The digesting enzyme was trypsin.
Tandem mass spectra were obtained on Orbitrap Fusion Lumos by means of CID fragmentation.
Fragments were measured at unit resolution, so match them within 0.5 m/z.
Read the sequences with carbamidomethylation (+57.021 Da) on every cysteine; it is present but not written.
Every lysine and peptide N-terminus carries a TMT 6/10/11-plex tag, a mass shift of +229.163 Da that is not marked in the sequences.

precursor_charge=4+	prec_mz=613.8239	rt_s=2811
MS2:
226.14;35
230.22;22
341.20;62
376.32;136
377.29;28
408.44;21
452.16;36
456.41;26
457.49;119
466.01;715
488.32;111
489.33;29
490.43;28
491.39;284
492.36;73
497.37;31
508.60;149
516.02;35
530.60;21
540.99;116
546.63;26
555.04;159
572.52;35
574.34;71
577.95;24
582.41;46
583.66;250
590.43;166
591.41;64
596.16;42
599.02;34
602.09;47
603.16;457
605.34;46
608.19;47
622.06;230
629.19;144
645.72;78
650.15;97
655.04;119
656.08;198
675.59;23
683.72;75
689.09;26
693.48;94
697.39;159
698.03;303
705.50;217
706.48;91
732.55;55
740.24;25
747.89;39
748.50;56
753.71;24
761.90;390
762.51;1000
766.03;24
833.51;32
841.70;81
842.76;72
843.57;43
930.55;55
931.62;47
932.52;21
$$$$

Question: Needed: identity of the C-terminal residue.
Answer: It is lysine (K).

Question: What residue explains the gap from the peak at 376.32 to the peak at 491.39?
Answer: Spacing 115.07 -> aspartate (D), residue mass 115.03.

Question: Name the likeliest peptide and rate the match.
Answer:
  EEQREELLHEPQDVDK (almost certain, 99%)

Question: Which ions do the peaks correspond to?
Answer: 466.01 y6^2, 761.90 b10^2, 491.39 y2, 583.66 b12^3, 622.06 b13^3, 705.50 y4, 590.43 y3, 697.39 b9^2, 508.60 b10^3, 629.19 b8^2, 376.32 y1, 540.99 b11^3, 488.32 b2, 706.48 y4 isotope, 492.36 y2 isotope, 591.41 y3 isotope, 930.55 y6, 599.02 y8^2, 833.51 y5, 489.33 b2 isotope, 377.29 y1 isotope

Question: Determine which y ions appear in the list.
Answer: y1, y2, y3, y4, y5, y6 and y8.

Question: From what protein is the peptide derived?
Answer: Calmodulin-regulated spectrin-associated protein 1 (CAMSAP1, Q5T5Y3), residues 961 to 976.